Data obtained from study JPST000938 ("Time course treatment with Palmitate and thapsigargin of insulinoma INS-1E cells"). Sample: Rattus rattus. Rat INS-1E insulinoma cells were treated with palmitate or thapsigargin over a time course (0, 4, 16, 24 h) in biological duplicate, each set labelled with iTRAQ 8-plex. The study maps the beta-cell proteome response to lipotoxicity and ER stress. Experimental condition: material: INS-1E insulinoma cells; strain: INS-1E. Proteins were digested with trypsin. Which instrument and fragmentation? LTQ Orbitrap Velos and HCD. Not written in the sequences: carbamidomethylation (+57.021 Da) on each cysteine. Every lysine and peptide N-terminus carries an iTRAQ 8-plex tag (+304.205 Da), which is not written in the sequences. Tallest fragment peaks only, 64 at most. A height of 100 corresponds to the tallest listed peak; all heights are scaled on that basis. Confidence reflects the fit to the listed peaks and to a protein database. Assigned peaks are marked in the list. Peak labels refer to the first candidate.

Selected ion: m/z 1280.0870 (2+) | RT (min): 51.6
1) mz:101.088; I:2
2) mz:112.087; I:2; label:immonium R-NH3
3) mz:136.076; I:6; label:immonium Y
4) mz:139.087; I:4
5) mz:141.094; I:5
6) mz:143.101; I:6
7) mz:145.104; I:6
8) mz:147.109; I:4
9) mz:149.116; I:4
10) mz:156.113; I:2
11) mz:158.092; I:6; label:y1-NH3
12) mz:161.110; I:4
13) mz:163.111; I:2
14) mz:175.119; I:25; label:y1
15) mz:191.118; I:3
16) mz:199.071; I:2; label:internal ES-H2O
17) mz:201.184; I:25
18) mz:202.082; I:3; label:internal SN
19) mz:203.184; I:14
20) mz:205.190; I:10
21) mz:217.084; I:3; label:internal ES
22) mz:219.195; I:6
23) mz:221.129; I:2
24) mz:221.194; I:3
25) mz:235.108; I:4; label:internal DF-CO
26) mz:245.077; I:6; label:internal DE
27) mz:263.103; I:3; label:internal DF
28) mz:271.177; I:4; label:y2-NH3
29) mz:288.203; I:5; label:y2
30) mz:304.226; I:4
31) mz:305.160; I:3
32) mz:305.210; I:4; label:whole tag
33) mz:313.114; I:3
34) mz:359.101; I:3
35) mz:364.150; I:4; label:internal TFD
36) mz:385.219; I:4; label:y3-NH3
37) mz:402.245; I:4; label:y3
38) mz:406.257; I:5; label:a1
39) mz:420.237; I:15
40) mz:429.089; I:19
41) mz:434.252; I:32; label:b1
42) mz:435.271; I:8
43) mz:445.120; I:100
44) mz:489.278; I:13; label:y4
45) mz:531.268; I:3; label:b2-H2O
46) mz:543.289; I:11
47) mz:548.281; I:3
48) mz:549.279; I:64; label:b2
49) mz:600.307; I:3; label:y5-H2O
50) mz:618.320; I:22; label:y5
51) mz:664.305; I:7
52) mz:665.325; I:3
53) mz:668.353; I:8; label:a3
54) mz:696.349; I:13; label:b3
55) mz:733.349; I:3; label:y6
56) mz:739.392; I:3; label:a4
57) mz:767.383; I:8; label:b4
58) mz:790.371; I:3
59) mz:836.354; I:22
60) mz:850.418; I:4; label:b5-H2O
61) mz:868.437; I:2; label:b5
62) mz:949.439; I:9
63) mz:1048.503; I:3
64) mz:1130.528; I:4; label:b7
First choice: EDFATFDYILCM[Oxidation]DESNLR (prob. 0.99)
Mass error: -0.7 ppm
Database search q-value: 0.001
Measured neutral mass: 2558.159 Da